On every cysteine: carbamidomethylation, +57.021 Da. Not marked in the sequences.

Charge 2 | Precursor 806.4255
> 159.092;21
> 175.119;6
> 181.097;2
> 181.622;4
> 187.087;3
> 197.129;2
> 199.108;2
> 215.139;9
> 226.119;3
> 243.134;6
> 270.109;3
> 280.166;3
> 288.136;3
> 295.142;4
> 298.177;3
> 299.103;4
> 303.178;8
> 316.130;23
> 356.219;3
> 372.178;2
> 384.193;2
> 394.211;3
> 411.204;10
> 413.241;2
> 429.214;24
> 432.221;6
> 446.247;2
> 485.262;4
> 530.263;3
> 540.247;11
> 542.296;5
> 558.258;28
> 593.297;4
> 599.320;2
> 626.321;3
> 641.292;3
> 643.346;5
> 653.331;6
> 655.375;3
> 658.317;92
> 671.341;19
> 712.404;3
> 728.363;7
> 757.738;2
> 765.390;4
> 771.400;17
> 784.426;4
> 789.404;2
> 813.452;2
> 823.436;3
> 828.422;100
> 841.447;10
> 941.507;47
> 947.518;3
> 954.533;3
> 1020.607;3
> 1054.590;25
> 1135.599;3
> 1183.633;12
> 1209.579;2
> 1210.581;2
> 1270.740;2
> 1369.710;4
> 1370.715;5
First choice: EIWELIGIPEEQR (prob. 0.99)
PTMs: none
Formula: C73H114N18O23
Precursor error: +3.7 ppm
Cleavages seen: 10 of 12
Interpreted peaks: y7 = 828.422, y5 = 658.317, y8 = 941.507, b4 = 558.258, y9 = 1054.590, b3 = 429.214, internal WE = 316.130, immonium W = 159.092, b5 = 671.341, y6 = 771.400, y10 = 1183.633, b4-H2O = 540.247, b7 = 841.447, b3-H2O = 411.204, a2 = 215.139, y2 = 303.178, b2 = 243.134, y1 = 175.119, b5-H2O = 653.331, y3 = 432.221, y11 isotope = 1370.715, a5 = 643.346, internal IWEL = 542.296, y11 = 1369.710, b6 = 784.426, y5-NH3 = 641.292, a4 = 530.263, internal ELI = 356.219, internal WE-CO = 288.136, b7-H2O = 823.436, b8 = 954.533, a7 = 813.452, internal ELIG = 413.241

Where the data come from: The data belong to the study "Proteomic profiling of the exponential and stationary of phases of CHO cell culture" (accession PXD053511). Sample origin: Cricetulus griseus. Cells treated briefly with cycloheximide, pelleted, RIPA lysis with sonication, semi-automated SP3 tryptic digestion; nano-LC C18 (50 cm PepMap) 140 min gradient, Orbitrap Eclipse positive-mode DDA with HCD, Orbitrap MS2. The sample: strain: CHO-K1GS (non-antibody producing); material: cell pellet; medium: CD FortiCHO with 4 mM L-glutamine; treatment: cycloheximide before harvest; dose: 100 µg/ml for 5 min; time: 96 h (exponential phase). The digest was prepared with trypsin. Instrument: Orbitrap Eclipse, HCD.